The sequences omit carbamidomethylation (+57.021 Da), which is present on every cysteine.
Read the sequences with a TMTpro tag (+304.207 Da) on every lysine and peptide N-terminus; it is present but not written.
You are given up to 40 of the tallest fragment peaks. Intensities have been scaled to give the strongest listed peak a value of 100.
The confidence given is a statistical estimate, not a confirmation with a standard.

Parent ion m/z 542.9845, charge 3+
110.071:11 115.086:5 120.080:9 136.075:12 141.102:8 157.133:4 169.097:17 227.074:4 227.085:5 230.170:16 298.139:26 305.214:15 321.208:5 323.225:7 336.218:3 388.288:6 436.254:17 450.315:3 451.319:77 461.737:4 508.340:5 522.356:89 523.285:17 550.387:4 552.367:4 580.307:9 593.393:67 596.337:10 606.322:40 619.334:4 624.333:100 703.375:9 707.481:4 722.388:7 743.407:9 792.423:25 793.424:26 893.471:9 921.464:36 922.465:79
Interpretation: MSTPAEIAAK (confidence 99%)
PTMs: only the fixed ones; Molecular formula: C59[13C]14H125N13[15N]4O21S; Error: +0.6 ppm; Explained intensity: 68%; Bonds covered: 8 of 9; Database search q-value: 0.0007; Residues whose order the peaks leave open: P4-A5
Ions assigned:
  141.102 int PA-CO
  169.097 int PA
  298.139 int PAE
  305.214 intact tag
  436.254 b1
  451.319 y1
  522.356 y2
  523.285 b2
  593.393 y3
  606.322 b3-H2O
  624.333 b3
  703.375 b4-H2O
  792.423 b5
  893.471 a6
  921.464 b6

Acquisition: The proteins had been digested by trypsin. The instrument was Orbitrap Exploris 480. Where isotope peaks gave a fragment's charge, it was converted to its singly charged m/z.